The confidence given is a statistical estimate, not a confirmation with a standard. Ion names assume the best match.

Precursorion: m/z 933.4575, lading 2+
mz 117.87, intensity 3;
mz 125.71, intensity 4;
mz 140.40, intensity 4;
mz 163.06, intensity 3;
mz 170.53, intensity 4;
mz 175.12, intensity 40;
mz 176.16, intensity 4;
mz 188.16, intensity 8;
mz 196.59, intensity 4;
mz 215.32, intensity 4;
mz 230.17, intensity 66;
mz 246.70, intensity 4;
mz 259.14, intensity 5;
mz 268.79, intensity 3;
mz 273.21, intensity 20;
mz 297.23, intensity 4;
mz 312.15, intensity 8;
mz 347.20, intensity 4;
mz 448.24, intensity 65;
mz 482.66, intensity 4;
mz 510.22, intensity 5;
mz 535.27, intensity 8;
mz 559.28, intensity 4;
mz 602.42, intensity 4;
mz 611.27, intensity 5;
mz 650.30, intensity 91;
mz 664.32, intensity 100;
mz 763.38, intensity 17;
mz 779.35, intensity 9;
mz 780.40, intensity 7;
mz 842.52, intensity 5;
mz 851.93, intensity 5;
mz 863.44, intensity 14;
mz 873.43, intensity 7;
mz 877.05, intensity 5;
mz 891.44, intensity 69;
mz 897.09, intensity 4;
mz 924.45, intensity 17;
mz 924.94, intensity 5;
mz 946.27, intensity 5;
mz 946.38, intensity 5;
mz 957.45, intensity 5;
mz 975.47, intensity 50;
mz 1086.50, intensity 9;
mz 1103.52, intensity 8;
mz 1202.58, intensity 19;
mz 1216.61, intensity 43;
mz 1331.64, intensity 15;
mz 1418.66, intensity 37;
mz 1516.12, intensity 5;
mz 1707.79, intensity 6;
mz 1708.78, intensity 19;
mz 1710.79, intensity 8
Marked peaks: 175.12 (y1) | 230.17 (whole tag) | 259.14 (y2-NH3) | 312.15 (int PVD) | 347.20 (y3) | 448.24 (b1) | 535.27 (b2) | 559.28 (y5-H2O) | 650.30 (b3) | 664.32 (y6) | 763.38 (b4) | 779.35 (y7) | 863.44 (a5) | 873.43 (b5-H2O) | 891.44 (b5) | 924.45 (p-H2O^2) | 924.94 (p-NH3^2) | 957.45 (y9-H2O) | 975.47 (y9) | 1086.50 (y10-NH3) | 1103.52 (y10) | 1202.58 (b8) | 1216.61 (y11) | 1331.64 (y12) | 1418.66 (b10)
Suggested sequence: (+229.16)-W(+31.99)SDLQPVDSETATR [90%]
Modifications: a TMT 6/10/11-plex tag on the N-terminus and dioxidation on W1; Chemical formula: C76[13C]4H125N20[15N]O30; Bonds covered: 10 of 13; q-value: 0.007; From protein: Radial spoke head protein 9 homolog (RSP9, Q27YU5); Measured neutral mass: 1864.900 Da; Stretches of unproven order: P6-V7, S9-E10, A12-T13

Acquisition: This one is from Chlamydomonas reinhardtii. The sample: method: TMT 6-plex, Q Exactive Plus. Protease used: trypsin. The fragments were produced by HCD.